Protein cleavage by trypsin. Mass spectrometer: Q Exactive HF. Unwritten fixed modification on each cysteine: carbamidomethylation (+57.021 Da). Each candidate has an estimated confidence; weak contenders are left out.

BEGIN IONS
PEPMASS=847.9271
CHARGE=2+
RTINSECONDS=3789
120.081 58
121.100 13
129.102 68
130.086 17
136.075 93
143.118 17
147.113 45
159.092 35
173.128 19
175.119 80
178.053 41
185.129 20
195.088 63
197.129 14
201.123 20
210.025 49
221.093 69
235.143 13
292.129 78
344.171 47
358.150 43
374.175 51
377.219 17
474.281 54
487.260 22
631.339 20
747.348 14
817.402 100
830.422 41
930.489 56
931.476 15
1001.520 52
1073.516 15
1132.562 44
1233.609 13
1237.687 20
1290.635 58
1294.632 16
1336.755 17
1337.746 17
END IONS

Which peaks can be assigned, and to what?
y1 (147.113), y7 (631.339), y9 (817.402), y10 (930.489), y11 (1001.520), y12 (1132.562), y13 (1233.609), y14 (1290.635), b2 (221.093), b3 (292.129), y1-H2O (129.102), y1-NH3 (130.086), y2-NH3 (201.123), b8-H2O (747.348), int(AL) (185.129), Y immonium (136.075)

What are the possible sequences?
1. YGALGTMAIGEGGGELAK 99%

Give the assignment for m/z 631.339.
Ion y7 is the peak at m/z 631.339: the last 7 residues (GGGELAK), charge 1+.

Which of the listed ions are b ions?
b2 and b3.

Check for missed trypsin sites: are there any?
No.

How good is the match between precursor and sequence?
Error in ppm: +3.0 (calculated m/z 847.9245).